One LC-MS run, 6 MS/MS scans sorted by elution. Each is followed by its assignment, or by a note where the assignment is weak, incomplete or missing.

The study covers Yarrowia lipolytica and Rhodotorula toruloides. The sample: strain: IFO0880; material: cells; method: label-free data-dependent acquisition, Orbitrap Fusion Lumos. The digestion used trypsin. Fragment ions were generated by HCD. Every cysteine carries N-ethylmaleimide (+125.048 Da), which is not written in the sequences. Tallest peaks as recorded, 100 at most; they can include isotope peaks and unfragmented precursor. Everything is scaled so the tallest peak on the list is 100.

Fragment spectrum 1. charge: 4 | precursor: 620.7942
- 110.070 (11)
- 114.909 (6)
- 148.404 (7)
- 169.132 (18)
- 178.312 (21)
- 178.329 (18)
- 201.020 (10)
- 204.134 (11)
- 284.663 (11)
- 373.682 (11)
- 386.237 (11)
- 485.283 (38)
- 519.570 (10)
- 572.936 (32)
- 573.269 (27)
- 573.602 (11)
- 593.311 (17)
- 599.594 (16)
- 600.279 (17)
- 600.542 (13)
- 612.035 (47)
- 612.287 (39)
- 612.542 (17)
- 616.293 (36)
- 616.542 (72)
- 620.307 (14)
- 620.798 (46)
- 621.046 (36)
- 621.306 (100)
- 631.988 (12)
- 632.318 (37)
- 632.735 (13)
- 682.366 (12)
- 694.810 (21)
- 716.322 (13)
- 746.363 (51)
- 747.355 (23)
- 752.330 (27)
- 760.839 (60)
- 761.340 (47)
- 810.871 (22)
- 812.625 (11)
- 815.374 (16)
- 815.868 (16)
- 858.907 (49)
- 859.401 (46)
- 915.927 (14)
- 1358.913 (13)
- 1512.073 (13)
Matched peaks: no assignments
Top candidate: not identified

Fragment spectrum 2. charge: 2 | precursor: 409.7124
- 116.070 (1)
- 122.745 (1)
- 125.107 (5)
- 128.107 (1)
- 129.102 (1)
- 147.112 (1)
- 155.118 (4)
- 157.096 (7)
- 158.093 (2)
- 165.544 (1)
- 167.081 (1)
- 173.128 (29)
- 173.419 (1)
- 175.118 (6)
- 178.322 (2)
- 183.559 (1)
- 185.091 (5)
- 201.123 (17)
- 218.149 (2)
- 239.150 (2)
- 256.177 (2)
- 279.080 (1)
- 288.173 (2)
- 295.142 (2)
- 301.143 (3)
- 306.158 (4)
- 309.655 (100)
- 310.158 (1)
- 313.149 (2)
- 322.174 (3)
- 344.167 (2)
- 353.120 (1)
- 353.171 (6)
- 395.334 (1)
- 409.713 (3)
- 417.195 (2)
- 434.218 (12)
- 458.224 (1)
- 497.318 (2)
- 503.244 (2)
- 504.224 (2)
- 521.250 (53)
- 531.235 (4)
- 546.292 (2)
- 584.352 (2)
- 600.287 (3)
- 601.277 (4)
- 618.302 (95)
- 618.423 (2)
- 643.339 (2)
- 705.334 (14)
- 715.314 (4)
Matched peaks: 175.12 y1 +R, 306.16 y2 +M, 434.22 y3 +Q, 521.25 y4 +S, 618.30 y5 +P, 309.66 y5(2+), 705.33 y6 +S, 353.17 y6(2+), 201.12 b2 +LS, 158.09 y1-NH3, 417.20 y3-NH3, 503.24 y4-H2O, 504.22 y4-NH3, 600.29 y5-H2O, 601.28 y5-NH3, 301.14 y5-NH3(2+), 344.17 y6-H2O(2+), 173.13 a2, 409.71 precursor(2+), 157.10 internal SP-CO, 167.08 internal SP-H2O, 185.09 internal SP, 295.14 internal PSQ-H2O, 313.15 internal PSQ, 310.16 y5(2+) iso1
Top candidate: LSPSQMR, probability 0.95

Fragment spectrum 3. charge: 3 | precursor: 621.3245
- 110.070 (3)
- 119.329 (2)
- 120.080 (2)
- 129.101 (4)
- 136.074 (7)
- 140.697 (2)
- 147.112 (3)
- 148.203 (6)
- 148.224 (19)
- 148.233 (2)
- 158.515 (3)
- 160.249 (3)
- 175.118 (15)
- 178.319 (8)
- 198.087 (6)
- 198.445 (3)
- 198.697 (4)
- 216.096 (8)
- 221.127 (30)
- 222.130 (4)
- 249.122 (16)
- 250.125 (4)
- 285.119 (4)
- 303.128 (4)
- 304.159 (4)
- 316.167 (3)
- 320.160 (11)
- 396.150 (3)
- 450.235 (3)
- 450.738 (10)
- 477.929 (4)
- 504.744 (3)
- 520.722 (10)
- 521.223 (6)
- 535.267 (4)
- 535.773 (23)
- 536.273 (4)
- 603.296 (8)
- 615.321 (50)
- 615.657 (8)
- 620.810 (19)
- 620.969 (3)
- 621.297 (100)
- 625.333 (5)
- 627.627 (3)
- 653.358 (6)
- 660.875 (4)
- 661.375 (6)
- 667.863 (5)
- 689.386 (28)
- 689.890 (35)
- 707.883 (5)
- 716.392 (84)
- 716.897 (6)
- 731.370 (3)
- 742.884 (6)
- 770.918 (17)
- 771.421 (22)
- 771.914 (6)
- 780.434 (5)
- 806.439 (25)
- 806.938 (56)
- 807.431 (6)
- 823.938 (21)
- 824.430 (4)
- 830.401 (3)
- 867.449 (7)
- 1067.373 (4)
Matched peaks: 175.12 y1 +R, 667.86 y13(2+), 716.39 y14(2+) +P, 823.94 y16(2+) +SQ, 867.45 y17(2+) +S, 216.10 b2 +QS, 303.13 b3 +S, 707.88 y14-NH3(2+), 771.42 y15-H2O(2+), 198.09 b2-H2O, 285.12 b3-H2O, 504.74 b10-NH3(2+), 615.32 precursor-H2O(3+), 615.66 precursor-H2O(3+) iso1, 716.90 y14(2+) iso1
Top candidate: QSSQPGGVRQPSPPNVAR, probability 0.90

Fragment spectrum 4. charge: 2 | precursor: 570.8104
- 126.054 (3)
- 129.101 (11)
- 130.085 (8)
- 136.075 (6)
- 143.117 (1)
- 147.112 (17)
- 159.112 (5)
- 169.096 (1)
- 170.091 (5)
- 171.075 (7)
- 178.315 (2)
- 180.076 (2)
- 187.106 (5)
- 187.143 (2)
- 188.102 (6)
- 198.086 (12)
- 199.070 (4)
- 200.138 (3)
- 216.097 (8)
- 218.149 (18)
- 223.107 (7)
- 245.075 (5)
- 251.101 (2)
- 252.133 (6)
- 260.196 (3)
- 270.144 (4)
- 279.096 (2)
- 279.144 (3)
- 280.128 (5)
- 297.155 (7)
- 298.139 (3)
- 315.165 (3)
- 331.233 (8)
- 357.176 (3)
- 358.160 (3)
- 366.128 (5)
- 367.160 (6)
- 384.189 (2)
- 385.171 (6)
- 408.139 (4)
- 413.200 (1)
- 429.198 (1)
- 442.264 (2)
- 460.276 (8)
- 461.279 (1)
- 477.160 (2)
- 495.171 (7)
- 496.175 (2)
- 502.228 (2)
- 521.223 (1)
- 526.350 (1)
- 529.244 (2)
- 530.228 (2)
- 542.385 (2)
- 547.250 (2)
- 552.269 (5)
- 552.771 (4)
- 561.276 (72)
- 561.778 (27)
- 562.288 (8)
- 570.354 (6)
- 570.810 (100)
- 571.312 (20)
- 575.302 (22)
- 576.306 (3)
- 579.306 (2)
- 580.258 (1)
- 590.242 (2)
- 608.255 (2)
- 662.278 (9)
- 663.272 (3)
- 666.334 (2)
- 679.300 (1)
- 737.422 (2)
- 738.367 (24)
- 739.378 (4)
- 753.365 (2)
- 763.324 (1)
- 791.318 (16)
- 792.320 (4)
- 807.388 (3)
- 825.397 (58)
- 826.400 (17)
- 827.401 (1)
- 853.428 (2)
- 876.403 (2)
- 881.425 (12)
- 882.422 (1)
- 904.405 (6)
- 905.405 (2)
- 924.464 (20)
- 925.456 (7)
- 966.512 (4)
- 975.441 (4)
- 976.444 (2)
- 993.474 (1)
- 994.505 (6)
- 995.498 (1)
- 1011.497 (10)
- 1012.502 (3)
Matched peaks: 147.11 y1 +K, 260.20 y2 +L, 579.31 b4, 666.33 b5 +S, 753.37 b6 +S, 881.43 b7 +Q, 994.51 b8 +L, 129.10 y1-H2O, 130.09 y1-NH3, 853.43 a7, 966.51 a8, 570.81 precursor(2+), 571.31 precursor(2+) iso1, 882.42 b7 iso1
Top candidate: RFQFSSQLK, probability 0.60

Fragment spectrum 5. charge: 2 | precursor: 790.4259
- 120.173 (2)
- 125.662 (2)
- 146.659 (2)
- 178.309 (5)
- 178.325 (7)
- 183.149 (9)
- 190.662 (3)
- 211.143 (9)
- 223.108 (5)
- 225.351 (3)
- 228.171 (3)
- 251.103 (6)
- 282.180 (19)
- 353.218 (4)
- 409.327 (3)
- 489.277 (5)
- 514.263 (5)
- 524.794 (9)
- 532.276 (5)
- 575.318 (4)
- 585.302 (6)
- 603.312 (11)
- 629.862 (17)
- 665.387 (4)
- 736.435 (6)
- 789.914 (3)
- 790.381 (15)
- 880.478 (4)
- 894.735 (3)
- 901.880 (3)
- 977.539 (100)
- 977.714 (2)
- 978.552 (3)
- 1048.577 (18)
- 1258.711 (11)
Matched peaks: no assignments
Top candidate: no confident match

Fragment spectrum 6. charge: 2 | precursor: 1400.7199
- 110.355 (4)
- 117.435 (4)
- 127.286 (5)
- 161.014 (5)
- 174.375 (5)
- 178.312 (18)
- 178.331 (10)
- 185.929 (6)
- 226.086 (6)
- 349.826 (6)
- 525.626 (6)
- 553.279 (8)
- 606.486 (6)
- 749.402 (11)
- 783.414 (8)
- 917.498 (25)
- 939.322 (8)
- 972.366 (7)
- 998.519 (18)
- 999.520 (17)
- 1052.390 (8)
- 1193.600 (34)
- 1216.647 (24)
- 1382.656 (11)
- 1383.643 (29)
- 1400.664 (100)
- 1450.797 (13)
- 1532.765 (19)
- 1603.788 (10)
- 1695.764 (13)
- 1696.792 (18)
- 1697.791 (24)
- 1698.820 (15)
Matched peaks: 553.28 y5, 749.40 y7 +PV, 917.50 y9 +PA, 1216.65 y12 +PTT, 1532.77 y15 +GMQ, 1603.79 y16 +A, 1193.60 y26(2+)
Top candidate: LSTLPSAGSGAAALAGMQPTTPAPVMFGAK, probability 0.60